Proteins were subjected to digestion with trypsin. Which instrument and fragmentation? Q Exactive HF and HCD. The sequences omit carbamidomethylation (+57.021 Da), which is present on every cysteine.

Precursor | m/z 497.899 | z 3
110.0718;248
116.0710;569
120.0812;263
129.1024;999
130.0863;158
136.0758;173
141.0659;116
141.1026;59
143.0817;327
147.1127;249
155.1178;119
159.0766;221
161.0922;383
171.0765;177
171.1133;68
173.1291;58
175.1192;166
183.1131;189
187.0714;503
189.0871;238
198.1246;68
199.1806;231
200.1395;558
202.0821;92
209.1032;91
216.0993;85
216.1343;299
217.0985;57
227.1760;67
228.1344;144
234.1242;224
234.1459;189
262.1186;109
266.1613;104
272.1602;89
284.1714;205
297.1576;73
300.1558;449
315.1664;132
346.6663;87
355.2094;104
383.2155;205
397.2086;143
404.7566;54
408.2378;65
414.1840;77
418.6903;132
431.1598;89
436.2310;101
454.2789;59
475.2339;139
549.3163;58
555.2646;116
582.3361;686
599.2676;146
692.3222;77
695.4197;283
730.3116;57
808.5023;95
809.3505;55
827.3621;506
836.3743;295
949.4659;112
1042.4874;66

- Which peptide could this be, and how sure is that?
  STNFSKPMSDYSK (99%)

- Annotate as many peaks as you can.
  147.1127 is y(1), 234.1459 is y(2), 397.2086 is y(3), 599.2676 is y(5), 730.3116 is y(6), 827.3621 is y(7), 414.1840 is y(7)(2+), 1042.4874 is y(9), 189.0871 is b(2), 129.1024 is y(1)-18, 130.0863 is y(1)-17, 216.1343 is y(2)-18, 809.3505 is y(7)-18, 171.0765 is b(2)-18, 161.0922 is a(2), 431.1598 is PMSD internal, 120.0812 is imm. F, 136.0758 is imm. Y
Another precursor seems to contribute: NLNSLIGSHGDHAR (3+, m/z 497.59): 175.1192 is y(1), 228.1344 is b(2), 383.2155 is y(3), 555.2646 is y(5), 692.3222 is y(6), 836.3743 is y(8), 949.4659 is y(9)